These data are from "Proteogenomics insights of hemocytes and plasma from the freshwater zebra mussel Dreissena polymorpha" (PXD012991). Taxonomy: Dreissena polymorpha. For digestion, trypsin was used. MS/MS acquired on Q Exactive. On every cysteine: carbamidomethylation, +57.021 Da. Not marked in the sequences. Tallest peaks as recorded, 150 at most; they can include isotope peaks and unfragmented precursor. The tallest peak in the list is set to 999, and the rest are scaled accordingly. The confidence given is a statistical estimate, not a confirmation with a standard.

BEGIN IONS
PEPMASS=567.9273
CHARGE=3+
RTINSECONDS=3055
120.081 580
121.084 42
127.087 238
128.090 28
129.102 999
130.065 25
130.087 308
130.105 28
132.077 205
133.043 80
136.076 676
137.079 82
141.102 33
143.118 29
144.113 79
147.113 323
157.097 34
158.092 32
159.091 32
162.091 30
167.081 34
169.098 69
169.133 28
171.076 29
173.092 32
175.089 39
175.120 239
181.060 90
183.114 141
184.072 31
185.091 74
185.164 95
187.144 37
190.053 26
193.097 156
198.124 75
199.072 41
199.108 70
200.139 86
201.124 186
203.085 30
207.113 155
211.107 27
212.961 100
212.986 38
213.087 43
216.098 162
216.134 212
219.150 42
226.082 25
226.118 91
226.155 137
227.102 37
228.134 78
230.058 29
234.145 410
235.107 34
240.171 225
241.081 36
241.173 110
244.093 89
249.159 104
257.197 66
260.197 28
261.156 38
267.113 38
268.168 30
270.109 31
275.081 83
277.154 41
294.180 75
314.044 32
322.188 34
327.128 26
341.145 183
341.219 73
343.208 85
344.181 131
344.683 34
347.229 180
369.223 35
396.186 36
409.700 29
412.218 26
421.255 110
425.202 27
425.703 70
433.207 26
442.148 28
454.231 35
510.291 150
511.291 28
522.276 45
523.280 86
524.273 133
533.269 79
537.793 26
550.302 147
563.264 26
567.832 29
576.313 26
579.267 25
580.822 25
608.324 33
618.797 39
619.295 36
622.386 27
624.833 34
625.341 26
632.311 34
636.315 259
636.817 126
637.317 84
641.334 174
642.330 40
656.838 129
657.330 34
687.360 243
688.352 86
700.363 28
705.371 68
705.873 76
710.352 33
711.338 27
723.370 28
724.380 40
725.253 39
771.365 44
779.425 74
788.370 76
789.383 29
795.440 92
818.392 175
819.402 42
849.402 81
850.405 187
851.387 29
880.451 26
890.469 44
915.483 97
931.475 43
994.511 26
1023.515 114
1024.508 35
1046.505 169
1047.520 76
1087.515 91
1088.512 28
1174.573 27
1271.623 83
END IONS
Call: NCDPKGELM(+15.99)MYISK, probability 0.90 / NCDPKGELMM(+15.99)YISK, probability 0.10
PTMs: oxidation on M9
Monoisotopic mass: 1700.7572 Da
Intensity explained: 32%
Backbone bonds with an ion: 9 of 13
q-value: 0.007
Source protein: Tr-type G domain-containing protein (DPMN_107685, A0A9D4K7C8)
Order taken from the database: N1-C2, P4-K5, G6-L8
Ions assigned for the leading candidate: y1 at 147.113, y2 at 234.145, y3 at 347.229, y4 at 510.291, y5 at 641.334, y6 at 788.370, y9 at 1087.515, y11++ at 656.838, b2 at 275.081, y1-H2O at 129.102, y1-NH3 at 130.087, y2-H2O at 216.134, y9-CH4SO at 1023.515, y11-CH4SO++ at 624.833, precursor++ at 851.387, internal PKGE at 412.218, internal M(+15.99)MY at 442.148, immonium C(cam) at 133.043, immonium Y at 136.076, y1-H2O 13C at 130.105, immonium Y 13C at 137.079, y4 13C at 511.291, y9 13C at 1088.512